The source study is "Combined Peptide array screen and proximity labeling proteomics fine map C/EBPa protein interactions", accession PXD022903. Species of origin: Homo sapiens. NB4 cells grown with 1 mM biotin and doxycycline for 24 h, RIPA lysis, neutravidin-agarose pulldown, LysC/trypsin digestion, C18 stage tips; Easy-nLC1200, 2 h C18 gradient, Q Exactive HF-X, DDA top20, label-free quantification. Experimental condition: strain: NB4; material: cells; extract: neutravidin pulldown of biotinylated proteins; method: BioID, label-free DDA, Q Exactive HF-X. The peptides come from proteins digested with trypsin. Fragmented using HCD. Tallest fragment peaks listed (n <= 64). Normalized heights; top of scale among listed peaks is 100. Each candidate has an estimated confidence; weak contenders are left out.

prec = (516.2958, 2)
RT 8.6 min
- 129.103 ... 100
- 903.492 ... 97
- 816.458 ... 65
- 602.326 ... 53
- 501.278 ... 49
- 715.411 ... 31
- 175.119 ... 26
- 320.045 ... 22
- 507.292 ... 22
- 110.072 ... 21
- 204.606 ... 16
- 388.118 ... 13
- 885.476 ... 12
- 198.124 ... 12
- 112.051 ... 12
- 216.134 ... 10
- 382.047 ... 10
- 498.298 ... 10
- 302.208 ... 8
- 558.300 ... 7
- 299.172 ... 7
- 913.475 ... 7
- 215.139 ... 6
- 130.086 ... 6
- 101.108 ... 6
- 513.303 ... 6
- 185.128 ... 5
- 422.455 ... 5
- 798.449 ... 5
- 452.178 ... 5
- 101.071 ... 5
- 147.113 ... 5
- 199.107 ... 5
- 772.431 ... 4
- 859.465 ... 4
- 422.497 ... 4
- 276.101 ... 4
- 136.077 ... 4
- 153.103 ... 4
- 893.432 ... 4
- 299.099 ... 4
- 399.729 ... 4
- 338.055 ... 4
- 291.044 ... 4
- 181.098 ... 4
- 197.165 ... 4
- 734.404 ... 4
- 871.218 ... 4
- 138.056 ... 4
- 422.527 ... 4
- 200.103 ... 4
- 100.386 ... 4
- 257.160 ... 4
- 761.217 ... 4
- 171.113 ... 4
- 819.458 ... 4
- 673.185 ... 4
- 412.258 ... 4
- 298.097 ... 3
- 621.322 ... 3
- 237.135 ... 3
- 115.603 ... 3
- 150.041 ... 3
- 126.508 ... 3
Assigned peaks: 175.12 is y(1) | 501.28 is y(4) | 602.33 is y(5) | 715.41 is y(6) | 816.46 is y(7) | 903.49 is y(8) | 216.13 is b(2) | 798.45 is y(7)-H2O | 399.73 is y(7)-H2O^2+ | 885.48 is y(8)-H2O | 198.12 is b(2)-H2O | 199.11 is b(2)-NH3 | 299.17 is b(3)-H2O | 412.26 is b(4)-H2O | 513.30 is b(5)-H2O | 101.11 is a(1) | 507.29 is prec-H2O^2+ | 215.14 is int TL | 101.07 is immonium Q
First choice: KSTLTPTQR
Posterior probability: 99%
Competing matches: n/a
Molecular formula: C43H78N14O15 | Calculated mass: 1030.5771 Da | Bonds covered: 6 of 8 | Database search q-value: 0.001 | Source protein: Nuclear receptor corepressor 1 (NCOR1, O75376) | Location: 1518-1526 | Neutral mass: 1030.577 Da